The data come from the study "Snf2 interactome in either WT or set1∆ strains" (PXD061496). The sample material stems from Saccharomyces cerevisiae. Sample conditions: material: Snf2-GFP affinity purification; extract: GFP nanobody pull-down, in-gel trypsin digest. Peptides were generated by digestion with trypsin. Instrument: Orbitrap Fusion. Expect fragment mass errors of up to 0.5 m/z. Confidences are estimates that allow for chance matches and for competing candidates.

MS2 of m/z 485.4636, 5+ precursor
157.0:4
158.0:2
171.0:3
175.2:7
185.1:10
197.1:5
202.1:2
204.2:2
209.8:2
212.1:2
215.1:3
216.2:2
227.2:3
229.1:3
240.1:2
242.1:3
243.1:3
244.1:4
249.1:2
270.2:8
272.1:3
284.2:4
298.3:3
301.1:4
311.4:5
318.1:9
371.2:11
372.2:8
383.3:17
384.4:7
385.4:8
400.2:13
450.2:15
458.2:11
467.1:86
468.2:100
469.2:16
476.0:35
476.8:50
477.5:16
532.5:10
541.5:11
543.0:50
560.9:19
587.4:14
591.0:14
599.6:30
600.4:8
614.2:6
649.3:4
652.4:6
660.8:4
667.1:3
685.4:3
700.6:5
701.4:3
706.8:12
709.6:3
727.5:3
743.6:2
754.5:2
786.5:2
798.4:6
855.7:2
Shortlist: {"IALQDKEITS(fo)VLSNLHESNKR": "tentative, 60%", "IALQDKEIT(fo)SVLSNLHESNKR": "doubtful, 25%"}
Assignments, assuming the first: 543.0 [y14^3 or y9^2], 599.6 [y10^2], 706.8 [y12^2], 541.5 [b5], 185.1 [b2], 270.2 [a3], 175.2 [y1], 798.4 [b7], 652.4 [b6-NH3], 298.3 [b3]